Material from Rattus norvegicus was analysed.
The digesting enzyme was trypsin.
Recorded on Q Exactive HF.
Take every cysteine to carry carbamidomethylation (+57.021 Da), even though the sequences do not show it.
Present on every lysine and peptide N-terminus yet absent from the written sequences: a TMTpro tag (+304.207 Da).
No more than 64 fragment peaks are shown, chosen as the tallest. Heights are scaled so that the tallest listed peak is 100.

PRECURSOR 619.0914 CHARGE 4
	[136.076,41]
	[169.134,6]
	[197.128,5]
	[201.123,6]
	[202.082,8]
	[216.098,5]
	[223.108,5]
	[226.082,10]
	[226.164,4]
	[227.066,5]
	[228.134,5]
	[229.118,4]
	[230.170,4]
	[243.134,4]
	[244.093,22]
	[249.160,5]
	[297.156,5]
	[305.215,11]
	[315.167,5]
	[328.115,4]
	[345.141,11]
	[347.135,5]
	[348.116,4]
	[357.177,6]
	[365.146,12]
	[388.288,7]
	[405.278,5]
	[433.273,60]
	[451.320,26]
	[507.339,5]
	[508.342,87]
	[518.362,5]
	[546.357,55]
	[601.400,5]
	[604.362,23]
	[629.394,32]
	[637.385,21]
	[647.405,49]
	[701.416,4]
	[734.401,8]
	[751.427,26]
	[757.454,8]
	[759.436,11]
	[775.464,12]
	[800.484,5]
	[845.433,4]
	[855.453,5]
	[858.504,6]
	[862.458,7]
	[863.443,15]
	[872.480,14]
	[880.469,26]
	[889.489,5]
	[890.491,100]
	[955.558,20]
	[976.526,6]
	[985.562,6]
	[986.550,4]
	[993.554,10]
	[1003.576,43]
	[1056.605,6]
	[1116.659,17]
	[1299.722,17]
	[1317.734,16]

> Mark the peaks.
136.076 imm Y | 201.123 internal-DL-CO | 202.082 internal-NS | 216.098 internal-QD-CO | 226.164 y1²⁺ | 228.134 internal-LN | 229.118 internal-DL | 243.134 internal-IE | 244.093 internal-QD | 297.156 internal-LNS-H2O | 305.215 cleaved tag | 315.167 internal-LNS | 345.141 internal-TQD | 347.135 internal-NSY-H2O | 357.177 internal-QDL | 365.146 internal-NSY | 405.278 a1 | 433.273 b1 | 451.320 y1 | 508.342 y2 | 518.362 a2 | 546.357 b2 | 629.394 b3-H2O | 637.385 y3 | 647.405 b3 | 734.401 y4-NH3 | 751.427 y4 | 757.454 b4-H2O | 775.464 b4 | 862.458 y5-H2O | 863.443 y5-NH3 | 872.480 b5-H2O | 880.469 y5 | 890.491 b5 | 976.526 y6-NH3 | 985.562 b6-H2O | 986.550 b6-NH3 | 993.554 y6 | 1003.576 b6 | 1116.659 b7 | 1299.722 b9-H2O | 1317.734 b9

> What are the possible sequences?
{"QLTQDLLNSYIENEGK": "99%"}